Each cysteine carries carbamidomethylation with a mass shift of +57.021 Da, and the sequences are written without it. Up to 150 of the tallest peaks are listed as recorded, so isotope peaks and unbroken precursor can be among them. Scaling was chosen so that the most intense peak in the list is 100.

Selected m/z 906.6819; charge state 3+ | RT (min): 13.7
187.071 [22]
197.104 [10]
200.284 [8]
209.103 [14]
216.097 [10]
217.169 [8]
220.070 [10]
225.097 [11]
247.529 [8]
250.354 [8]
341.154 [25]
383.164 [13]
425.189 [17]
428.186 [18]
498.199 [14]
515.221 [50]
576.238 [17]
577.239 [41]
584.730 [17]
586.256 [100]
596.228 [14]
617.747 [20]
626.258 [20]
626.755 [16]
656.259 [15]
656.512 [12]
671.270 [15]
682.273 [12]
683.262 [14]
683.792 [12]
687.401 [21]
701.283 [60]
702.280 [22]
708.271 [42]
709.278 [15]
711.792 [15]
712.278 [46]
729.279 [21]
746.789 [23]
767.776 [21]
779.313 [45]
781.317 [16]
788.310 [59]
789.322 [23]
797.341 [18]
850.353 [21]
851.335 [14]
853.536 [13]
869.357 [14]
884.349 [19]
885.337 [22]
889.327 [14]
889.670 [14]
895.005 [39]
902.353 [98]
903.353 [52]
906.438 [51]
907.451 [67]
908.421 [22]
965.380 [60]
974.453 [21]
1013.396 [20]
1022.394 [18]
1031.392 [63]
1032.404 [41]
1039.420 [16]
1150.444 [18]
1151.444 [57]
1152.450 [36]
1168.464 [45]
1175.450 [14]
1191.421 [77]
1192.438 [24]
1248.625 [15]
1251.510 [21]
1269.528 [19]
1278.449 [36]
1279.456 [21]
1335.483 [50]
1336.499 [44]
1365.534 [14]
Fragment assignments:
ion	m/z
y2-NH3	187.071
SH-CO internal	197.104
AH internal	209.103
TN internal	216.097
SH internal	225.097
y3	341.154
ASSH internal	383.164
b9-H2O++	425.189
y4	428.186
y5-NH3	498.199
y5	515.221
b6-H2O	576.238
b6-NH3	577.239
b12++	584.730
y6	586.256
y11++	596.228
b13-H2O++	626.258
b13-H2O++ M+1	626.755
y7-H2O	683.262
y7	701.283
b7-NH3	708.271
b7-NH3 M+1	709.278
b15-H2O++	711.792
b15-NH3++	712.278
b8-NH3	779.313
y8	788.310
b9-NH3	850.353
y9-H2O	884.349
y9-NH3	885.337
y9	902.353
y9 M+1	903.353
b10-NH3	965.380
y10-H2O	1013.396
b11-NH3	1022.394
y10	1031.392
y10 M+1	1032.404
b11	1039.420
b12-H2O	1150.444
b12-NH3	1151.444
b12-NH3 M+1	1152.450
b12	1168.464
y11	1191.421
b13-H2O	1251.510
b13	1269.528
y12	1278.449
y12 M+1	1279.456
y13	1335.483
b14-H2O	1365.534
Candidate sequences:
1. QAGEAHMAADGETNGSCENSDASSHAN: near certain
Modified residues: only the fixed ones | Calculated monoisotopic mass: 2717.0314 Da | Precursor mass error: -2.8 ppm | Cleavages seen: 14 of 26 | Source protein: Histone-lysine N-methyltransferase EHMT1 (EHMT1, Q9H9B1) | Position in protein: 42-68 | Protein's organism: Homo sapiens

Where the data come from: Taxon: Homo sapiens. Sample details: strain: K562; treatment: none (nuclear proteome); extract: nuclear extract, FASP digest; method: label-free, SAX fractionation; fraction: SAX pH 6. Fragmented using HCD.